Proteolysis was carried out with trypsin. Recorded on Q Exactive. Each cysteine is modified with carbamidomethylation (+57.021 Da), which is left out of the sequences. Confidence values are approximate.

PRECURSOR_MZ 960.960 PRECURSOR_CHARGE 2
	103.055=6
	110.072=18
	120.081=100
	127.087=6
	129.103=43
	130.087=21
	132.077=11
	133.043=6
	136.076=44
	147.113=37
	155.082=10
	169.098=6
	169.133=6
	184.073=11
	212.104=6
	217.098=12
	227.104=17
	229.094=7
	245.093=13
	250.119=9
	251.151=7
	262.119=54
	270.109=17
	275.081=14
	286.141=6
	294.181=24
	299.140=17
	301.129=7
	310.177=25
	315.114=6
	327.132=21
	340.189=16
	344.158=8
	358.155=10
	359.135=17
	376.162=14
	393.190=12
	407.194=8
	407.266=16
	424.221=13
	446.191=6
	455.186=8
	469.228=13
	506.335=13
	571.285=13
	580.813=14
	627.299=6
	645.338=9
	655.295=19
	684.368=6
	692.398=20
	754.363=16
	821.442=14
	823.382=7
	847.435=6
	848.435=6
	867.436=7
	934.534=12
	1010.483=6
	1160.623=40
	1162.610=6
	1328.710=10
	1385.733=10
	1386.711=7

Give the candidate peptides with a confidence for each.
1) FNNCGPAPELEGEVLFK [firm, 99%]

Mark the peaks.
immonium F (120.081) | int. GP-CO (127.087) | y1-H2O+ (129.103) | y1-NH3+ (130.087) | immonium C(cam) (133.043) | y1+ (147.113) | int. GP (155.082) | int. PA (169.098) | int. PE (227.104) | int. NN (229.094) | b2-NH3+ (245.093) | b2+ (262.119) | int. NC (275.081) | int. GEV (286.141) | y2+ (294.181) | int. CGP (315.114) | int. PEL (340.189) | b3-H2O+ (358.155) | b3-NH3+ (359.135) | b3+ (376.162) | y3+ (407.266) | int. PELE (469.228) | y4+ (506.335) | y10++ (580.813) | int. PELEGE (655.295) | y13-H2O++ (684.368) | y6+ (692.398) | y7+ (821.442) | y8+ (934.534) | y10+ (1160.623) | y12+ (1328.710) | y13+ (1385.733)

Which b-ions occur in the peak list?
b2 and b3.

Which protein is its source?
guanosine-diphosphatase (NCU03713, Q1K7Y7), residues 134 to 150.

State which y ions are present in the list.
y1, y2, y3, y4, y6, y7, y8, y10, y12 and y13.